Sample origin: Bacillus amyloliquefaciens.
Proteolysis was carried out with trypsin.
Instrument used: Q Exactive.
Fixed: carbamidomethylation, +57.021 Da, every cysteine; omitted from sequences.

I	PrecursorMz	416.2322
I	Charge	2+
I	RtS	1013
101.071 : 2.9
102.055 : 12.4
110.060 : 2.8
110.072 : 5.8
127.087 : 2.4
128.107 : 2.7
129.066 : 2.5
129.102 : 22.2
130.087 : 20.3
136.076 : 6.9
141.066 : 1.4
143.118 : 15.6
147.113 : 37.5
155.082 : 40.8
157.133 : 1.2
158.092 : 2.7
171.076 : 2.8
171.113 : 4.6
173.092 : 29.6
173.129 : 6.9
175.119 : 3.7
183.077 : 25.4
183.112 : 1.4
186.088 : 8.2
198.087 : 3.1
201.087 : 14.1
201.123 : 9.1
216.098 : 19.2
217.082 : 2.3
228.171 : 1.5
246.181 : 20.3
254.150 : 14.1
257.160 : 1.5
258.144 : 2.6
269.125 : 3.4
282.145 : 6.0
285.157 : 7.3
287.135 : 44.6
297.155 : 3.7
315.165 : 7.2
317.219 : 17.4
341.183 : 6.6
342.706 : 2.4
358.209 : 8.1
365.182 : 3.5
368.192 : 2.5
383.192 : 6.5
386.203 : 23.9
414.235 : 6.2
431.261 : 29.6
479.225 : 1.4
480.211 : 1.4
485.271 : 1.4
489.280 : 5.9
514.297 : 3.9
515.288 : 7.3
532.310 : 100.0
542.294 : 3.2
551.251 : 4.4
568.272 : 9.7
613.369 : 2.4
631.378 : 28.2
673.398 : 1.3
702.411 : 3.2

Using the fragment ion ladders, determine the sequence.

Neutral mass 830.450 Da (precursor m/z 416.2322, 2+).

y-ion series, C-terminus onward, starting at 19.018 (water plus a proton):
y1 147.113: +128.095 = K
y2 246.181: +99.068 = V
y3 317.219: +71.038 = A
y4 431.261: +114.042 = N
y5 532.310: +101.049 = T
y6 631.378: +99.068 = V
y7 702.411: +71.033 = A
Delta mass, final y ion to intact peptide (MH+): 129.05 = E

EAVTNAVK matches; calculated mass 830.450 Da.

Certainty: 0.99
Peak assignments: 102.06 = a_1, 129.10 = y_1-18, 130.09 = y_1-17, 143.12 = AV-28 internal, 147.11 = y_1, 158.09 = NA-28 internal, 171.11 = AV internal, 173.09 = a_2, 173.13 = VT-28 internal, 183.08 = b_2-18, 183.11 = VT-18 internal, 186.09 = NA internal, 198.09 = TN-18 internal, 201.09 = b_2, 201.12 = VT internal, 216.10 = TN internal, 228.17 = y_2-18, 246.18 = y_2, 258.14 = y_5-17^2, 269.13 = TNA-18 internal, 282.15 = b_3-18, 285.16 = NAV internal, 287.14 = TNA internal, 297.16 = VTN-18 internal, 315.17 = VTN internal, 317.22 = y_3, 342.71 = y_7-18^2, 383.19 = b_4-18, 386.20 = AVTN internal, 414.24 = y_4-17, 431.26 = y_4, 514.30 = y_5-18, 515.29 = y_5-17, 532.31 = y_5, 568.27 = b_6-18, 613.37 = y_6-18, 631.38 = y_6, 702.41 = y_7